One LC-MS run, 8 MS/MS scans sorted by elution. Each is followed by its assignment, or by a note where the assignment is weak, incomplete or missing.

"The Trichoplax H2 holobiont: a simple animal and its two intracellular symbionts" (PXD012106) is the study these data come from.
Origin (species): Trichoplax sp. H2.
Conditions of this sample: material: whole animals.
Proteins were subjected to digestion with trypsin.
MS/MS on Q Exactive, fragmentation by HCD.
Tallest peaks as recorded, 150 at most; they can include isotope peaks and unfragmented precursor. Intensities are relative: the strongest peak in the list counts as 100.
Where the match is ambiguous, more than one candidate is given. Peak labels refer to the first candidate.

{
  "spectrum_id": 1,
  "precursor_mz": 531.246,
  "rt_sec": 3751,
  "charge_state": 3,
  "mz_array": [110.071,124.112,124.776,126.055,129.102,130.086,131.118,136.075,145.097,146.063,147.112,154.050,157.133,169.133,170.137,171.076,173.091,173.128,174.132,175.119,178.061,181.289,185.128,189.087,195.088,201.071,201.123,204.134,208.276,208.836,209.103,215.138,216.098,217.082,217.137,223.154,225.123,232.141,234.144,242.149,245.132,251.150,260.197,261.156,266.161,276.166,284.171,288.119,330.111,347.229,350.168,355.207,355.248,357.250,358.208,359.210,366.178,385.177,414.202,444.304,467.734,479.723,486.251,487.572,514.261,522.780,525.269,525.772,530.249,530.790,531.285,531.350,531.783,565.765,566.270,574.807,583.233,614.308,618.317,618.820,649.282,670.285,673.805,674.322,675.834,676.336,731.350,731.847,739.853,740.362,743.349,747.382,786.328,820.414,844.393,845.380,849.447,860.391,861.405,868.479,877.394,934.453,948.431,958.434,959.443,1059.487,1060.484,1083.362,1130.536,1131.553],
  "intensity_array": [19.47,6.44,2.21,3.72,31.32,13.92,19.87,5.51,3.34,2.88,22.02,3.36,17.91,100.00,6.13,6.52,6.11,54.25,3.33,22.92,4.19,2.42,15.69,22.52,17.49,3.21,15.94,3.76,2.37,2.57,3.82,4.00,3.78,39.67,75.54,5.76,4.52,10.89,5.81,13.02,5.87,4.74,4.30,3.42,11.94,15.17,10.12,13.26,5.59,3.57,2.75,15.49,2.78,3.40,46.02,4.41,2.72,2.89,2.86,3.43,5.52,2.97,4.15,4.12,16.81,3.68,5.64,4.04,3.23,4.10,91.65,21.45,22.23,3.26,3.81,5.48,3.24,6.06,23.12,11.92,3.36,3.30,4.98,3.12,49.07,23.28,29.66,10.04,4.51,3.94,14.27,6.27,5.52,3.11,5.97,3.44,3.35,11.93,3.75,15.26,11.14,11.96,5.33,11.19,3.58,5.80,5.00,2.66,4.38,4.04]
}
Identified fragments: imm(H) = 110.071 | y1-H2O = 129.102 | y1-NH3 = 130.086 | y1 = 147.112 | a2 = 217.137 | b2 = 245.132 | y2-H2O = 266.161 | y2 = 284.171 | int SEA = 288.119 | y3 = 355.207 | y8^2 = 479.723 | y4 = 486.251 | y10^2 = 565.765 | y10^2 iso1 = 566.270 | y5 = 614.308 | y12^2 = 673.805 | y6 = 743.349 | y7 = 844.393 | y8 = 958.434 | y8 iso1 = 959.443 | y9 = 1059.487 | y9 iso1 = 1060.484 | y10 = 1130.536
Ranking:
1. IMSEATNTEQMAHK as its M+1 isotope, 99%

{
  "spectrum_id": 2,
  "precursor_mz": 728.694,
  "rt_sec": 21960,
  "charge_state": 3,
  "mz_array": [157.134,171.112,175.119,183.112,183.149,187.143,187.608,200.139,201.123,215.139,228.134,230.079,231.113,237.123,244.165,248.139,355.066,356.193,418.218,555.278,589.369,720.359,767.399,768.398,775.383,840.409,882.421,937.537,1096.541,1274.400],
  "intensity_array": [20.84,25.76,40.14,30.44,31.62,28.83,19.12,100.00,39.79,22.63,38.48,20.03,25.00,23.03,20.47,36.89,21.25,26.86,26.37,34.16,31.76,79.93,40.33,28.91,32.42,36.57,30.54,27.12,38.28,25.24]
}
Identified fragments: y1 = 175.119 | a2 = 200.139 | b2 = 228.134 | b3 = 356.193 | y3 = 418.218 | y4 = 555.278 | y15^2 = 840.409 | y8 = 937.537
Ranking:
1. NIQFPNDDDSVGLVIHGWR as its M+2 isotope, 90%

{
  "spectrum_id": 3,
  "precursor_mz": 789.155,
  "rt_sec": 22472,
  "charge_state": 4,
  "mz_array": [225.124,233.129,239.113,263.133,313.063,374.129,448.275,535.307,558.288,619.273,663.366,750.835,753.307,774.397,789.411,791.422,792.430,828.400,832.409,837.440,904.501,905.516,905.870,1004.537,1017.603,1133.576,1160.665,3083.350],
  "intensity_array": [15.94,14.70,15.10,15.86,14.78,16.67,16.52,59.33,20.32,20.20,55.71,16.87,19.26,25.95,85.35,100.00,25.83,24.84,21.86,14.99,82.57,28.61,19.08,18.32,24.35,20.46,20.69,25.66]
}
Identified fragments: int SGND = 374.129 | y4 = 448.275 | y5 = 535.307 | b11^2 = 619.273 | y6 = 663.366 | y7-NH3 = 774.397 | y7 = 791.422 | y7 iso1 = 792.430 | y8 = 904.501 | y9 = 1017.603
Ranking:
1. QKDEYTVSGNDIELVSQSAALLQQSTTVK as its M+1 isotope, 90%

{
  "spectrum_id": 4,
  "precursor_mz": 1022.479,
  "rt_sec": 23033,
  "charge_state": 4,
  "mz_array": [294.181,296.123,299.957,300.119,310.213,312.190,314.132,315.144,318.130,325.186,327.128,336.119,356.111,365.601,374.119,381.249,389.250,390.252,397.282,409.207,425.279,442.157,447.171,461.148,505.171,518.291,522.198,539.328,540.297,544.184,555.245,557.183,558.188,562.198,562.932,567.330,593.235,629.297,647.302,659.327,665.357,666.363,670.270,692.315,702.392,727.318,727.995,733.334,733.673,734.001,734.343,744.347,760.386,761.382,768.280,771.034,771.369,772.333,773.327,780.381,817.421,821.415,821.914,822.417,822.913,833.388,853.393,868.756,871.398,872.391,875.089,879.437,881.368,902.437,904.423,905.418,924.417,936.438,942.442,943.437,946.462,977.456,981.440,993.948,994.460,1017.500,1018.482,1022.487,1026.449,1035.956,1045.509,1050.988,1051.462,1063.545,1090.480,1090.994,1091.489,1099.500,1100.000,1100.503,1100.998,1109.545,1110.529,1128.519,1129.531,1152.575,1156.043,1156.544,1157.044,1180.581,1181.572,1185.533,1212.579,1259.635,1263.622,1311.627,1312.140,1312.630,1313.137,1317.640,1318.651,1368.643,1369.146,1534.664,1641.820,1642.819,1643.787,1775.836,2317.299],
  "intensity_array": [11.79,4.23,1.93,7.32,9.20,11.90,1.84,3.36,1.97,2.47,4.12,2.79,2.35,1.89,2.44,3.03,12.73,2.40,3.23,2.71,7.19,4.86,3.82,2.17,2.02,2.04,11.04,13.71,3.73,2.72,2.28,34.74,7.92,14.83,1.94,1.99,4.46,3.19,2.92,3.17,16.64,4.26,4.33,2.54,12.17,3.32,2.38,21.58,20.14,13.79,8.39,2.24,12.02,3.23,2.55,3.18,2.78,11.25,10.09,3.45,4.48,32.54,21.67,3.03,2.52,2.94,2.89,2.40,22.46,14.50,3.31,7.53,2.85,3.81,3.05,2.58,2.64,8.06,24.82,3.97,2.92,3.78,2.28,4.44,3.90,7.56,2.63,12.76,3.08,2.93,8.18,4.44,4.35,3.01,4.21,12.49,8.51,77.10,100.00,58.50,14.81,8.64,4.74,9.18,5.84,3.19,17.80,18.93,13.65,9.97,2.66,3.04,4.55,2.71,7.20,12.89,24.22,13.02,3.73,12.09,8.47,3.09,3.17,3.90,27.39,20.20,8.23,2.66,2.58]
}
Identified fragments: int PTL-H2O = 294.181 | int DPT-H2O = 296.123 | b3-H2O = 300.119 | int PIV = 310.213 | int PTL = 312.190 | int DPT = 314.132 | int AWG = 315.144 | b3 = 318.130 | int LPN = 325.186 | int PND = 327.128 | int GYD = 336.119 | int EED-H2O = 356.111 | int EED = 374.119 | int PIVA = 381.249 | y4 = 389.250 | y4 iso1 = 390.252 | int PNDD = 442.157 | b4 = 447.171 | int SEED = 461.148 | y5 = 518.291 | int WGYD = 522.198 | b5-H2O = 544.184 | int PNDDD = 557.183 | int PNDDD iso1 = 558.188 | b5 = 562.198 | int PIVAW = 567.330 | y12^2 = 659.327 | y6 = 665.357 | y6 iso1 = 666.363 | y20^3 = 733.334 | y20^3 iso1 = 733.673 | y21^3 = 771.034 | y21^3 iso1 = 771.369 | b7 = 772.333 | y7 = 780.381 | y15^2 = 821.415 | y15^2 iso1 = 821.914 | y15^2 iso2 = 822.417 | y15^2 iso3 = 822.913 | b8-H2O = 853.393 | b8 = 871.398 | b9-H2O = 924.417 | y17^2 = 936.438 | b9 = 942.442 | b9 iso1 = 943.437 | y18^2 = 993.948 | y19^2 = 1050.988 | y20-H2O^2 = 1090.480 | y20-NH3^2 = 1090.994 | y20-NH3^2 iso1 = 1091.489 | y20^2 = 1099.500 | y20^2 iso1 = 1100.000 | y20^2 iso2 = 1100.503 | y20^2 iso3 = 1100.998 | y10 = 1109.545 | b10 = 1128.519 | b10 iso1 = 1129.531 | y21^2 = 1156.043 | y21^2 iso1 = 1156.544 | y21^2 iso2 = 1157.044 | y11 = 1180.581 | b11 = 1185.533 | y22^2 = 1212.579 | y24^2 = 1311.627 | y12 = 1317.640 | y12 iso1 = 1318.651 | y15 = 1641.820 | y15 iso1 = 1642.819
Ranking:
1. TSEEDPIVAWGYDPTLLPNDDDPNIHASEIDFEGGKK as its M+2 isotope, 99%

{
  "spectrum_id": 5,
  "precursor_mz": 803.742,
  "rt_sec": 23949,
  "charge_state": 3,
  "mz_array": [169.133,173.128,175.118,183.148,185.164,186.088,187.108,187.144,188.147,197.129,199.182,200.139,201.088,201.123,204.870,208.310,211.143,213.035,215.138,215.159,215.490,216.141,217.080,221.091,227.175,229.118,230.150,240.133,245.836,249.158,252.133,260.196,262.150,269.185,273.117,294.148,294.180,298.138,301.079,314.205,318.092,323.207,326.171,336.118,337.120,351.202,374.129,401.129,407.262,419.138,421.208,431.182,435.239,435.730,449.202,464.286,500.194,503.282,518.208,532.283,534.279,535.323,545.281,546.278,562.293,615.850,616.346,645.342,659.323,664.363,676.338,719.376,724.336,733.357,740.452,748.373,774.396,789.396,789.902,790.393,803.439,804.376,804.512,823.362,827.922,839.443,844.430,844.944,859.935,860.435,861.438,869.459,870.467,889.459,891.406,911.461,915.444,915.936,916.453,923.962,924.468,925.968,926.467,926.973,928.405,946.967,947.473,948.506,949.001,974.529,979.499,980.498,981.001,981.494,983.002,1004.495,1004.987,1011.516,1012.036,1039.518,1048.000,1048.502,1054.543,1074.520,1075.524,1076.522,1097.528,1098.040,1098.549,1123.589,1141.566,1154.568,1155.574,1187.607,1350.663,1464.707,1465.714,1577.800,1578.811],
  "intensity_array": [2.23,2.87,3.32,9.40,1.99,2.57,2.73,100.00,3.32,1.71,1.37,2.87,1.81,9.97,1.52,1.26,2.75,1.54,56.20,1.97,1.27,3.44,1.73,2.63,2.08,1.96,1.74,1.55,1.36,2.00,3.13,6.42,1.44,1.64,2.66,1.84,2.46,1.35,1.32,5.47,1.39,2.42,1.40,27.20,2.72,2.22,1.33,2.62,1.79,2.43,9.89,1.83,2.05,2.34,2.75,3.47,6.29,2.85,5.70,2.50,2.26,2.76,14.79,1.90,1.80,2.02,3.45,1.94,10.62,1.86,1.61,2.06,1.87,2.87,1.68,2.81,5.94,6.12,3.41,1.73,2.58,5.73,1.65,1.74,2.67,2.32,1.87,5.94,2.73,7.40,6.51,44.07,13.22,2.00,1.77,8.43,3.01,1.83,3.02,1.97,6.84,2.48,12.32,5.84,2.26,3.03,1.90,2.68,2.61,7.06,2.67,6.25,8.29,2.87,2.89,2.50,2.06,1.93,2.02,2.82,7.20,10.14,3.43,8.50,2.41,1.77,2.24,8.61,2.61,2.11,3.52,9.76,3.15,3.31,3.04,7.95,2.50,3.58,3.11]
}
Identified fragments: int TV-CO = 173.128 | int AN = 186.088 | int VS = 187.108 | a2 = 187.144 | a2 iso1 = 188.147 | b2-H2O = 197.129 | int EA = 201.088 | int TV = 201.123 | b2 = 215.138 | b2 iso1 = 216.141 | int DT = 217.080 | y2 = 260.196 | b3 = 314.205 | int SDD = 318.092 | int SDDT = 419.138 | y4 = 503.282 | y12-NH3^2 = 724.336 | y7 = 774.396 | y13^2 = 789.396 | y13^2 iso1 = 789.902 | y15^2 = 889.459 | y8 = 911.461 | b9-H2O = 926.467 | y16^2 = 946.967 | y16^2 iso1 = 947.473 | y17^2 = 1004.495 | y18^2 = 1048.000 | y18^2 iso1 = 1048.502 | y9 = 1074.520 | y9 iso1 = 1075.524 | y9 iso2 = 1076.522 | y19^2 = 1097.528 | y19^2 iso1 = 1098.040 | y19^2 iso2 = 1098.549 | y10 = 1187.607 | y11 = 1350.663 | y12 = 1464.707 | y12 iso1 = 1465.714 | y13 = 1577.800 | y13 iso1 = 1578.811
Ranking:
1. TLVSDDTVLNYIYHEAANEIK as its M+1 isotope, 99%

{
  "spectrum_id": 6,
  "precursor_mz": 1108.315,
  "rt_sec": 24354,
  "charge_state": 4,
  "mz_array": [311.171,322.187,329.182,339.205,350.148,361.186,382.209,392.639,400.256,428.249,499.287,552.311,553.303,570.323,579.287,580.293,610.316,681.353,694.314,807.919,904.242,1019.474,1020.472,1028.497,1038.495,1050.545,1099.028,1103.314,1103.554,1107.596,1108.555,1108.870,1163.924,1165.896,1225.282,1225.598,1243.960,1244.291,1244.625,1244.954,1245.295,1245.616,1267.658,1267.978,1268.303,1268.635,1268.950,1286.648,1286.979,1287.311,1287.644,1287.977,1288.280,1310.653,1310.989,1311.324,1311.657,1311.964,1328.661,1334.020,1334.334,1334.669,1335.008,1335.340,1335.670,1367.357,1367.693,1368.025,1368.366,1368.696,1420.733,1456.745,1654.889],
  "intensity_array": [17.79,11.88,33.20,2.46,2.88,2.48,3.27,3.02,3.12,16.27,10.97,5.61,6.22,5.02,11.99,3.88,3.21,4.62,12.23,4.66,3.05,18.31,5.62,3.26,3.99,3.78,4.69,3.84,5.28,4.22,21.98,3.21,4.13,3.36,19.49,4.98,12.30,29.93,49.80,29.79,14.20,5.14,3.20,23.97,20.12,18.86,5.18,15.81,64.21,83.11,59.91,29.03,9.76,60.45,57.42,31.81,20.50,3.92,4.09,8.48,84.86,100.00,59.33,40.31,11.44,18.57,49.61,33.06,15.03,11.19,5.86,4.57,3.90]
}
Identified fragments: b3-H2O = 311.171 | y2 = 322.187 | b3 = 329.182 | a4 = 400.256 | b4 = 428.249 | b5 = 499.287 | b6-H2O = 552.311 | b6-NH3 = 553.303 | b6 = 570.323 | y4 = 579.287 | y4 iso1 = 580.293 | b7-NH3 = 610.316 | b8-NH3 = 681.353 | y5 = 694.314 | y8 = 1019.474 | y8 iso1 = 1020.472 | p-NH3^4 = 1103.314 | y32^3 = 1243.960 | y32^3 iso1 = 1244.291 | y32^3 iso2 = 1244.625 | y32^3 iso3 = 1244.954 | b25^2 = 1286.648
Ranking:
1. NTLVAAGAGGQVLVFELSEEATERELEPIRIDLPDDQEFR as its M+3 isotope, 85%

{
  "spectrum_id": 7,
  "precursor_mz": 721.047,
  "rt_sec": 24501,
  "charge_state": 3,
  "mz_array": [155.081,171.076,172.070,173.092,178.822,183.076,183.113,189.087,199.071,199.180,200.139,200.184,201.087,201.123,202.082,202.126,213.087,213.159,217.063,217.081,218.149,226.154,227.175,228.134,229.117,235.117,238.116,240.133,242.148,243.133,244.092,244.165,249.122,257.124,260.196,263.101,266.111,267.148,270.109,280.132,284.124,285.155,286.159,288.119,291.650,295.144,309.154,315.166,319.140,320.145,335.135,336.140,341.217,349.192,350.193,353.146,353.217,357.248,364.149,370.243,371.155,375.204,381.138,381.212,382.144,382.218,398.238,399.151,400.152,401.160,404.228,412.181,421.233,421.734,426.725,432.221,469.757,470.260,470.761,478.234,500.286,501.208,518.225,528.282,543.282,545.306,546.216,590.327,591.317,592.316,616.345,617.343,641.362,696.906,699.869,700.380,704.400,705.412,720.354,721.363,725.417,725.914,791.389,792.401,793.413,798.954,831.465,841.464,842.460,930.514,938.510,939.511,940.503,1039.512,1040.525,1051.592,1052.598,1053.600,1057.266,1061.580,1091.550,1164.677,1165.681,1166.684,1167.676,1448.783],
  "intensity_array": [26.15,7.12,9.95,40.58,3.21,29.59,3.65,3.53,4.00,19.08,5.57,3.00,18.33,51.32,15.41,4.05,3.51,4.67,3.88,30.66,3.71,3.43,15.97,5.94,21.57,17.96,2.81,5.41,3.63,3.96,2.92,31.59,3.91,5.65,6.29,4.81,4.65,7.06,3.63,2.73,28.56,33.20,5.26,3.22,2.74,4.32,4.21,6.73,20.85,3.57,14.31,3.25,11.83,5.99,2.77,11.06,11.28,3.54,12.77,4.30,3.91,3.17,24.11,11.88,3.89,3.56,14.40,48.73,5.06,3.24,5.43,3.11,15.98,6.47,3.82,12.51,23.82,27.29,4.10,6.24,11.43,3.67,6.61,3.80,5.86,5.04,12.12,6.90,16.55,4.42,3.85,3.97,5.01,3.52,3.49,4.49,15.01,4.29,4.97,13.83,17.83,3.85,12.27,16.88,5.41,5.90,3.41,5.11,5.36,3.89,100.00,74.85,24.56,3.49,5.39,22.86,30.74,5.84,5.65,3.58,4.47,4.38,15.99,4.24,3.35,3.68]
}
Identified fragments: a2 = 173.092 | b2-H2O = 183.076 | y2-H2O = 200.139 | b2 = 201.087 | y2-NH3 = 201.123 | y2-NH3 iso1 = 202.126 | y2 = 218.149 | int ATD-H2O = 270.109 | b3-H2O = 284.124 | int GNL = 285.155 | int GNL iso1 = 286.159 | int ATD = 288.119 | int FGN = 319.140 | int FGN iso1 = 320.145 | int NLL = 341.217 | y3 = 349.192 | y3 iso1 = 350.193 | int TDF = 364.149 | int GNLL = 398.238 | b4-H2O = 399.151 | b4-H2O iso1 = 400.152 | y7^2 = 421.233 | y7^2 iso1 = 421.734 | int FGNL = 432.221 | y8^2 = 469.757 | y8^2 iso1 = 470.260 | y8^2 iso2 = 470.761 | y4 = 478.234 | b5-H2O = 546.216 | int PHLIE = 590.327 | y5 = 591.317 | y5 iso1 = 592.316 | y6 = 704.400 | y7 = 841.464 | y7 iso1 = 842.460 | y8 = 938.510 | y8 iso1 = 939.511 | y9 = 1051.592 | y9 iso1 = 1052.598 | y9 iso2 = 1053.600 | y10 = 1164.677 | y10 iso1 = 1165.681 | y10 iso2 = 1166.684
Ranking:
1. EATDFFGNLLLPHLIEMAK as its M+2 isotope, 70%
2. EATDFFGN(+0.98)LLLPHLIEMAK as its M+1 isotope, 30%
A deamidated peptide is hard to tell from a heavier isotope of the unmodified one.

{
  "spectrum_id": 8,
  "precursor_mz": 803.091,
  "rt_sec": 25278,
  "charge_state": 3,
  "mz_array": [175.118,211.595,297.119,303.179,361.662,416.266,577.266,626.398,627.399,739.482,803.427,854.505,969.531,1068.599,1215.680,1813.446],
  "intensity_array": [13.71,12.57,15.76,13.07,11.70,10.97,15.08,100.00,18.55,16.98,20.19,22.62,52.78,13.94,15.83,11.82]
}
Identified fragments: y1 = 175.118 | y2 = 303.179 | y3 = 416.266 | b5 = 577.266 | y5 = 626.398 | y5 iso1 = 627.399 | y6 = 739.482 | y7 = 854.505 | y8 = 969.531 | y9 = 1068.599 | y10 = 1215.680
Ranking:
1. SDFNIGEITTLFVDDLPIIQR as its M+1 isotope, 99%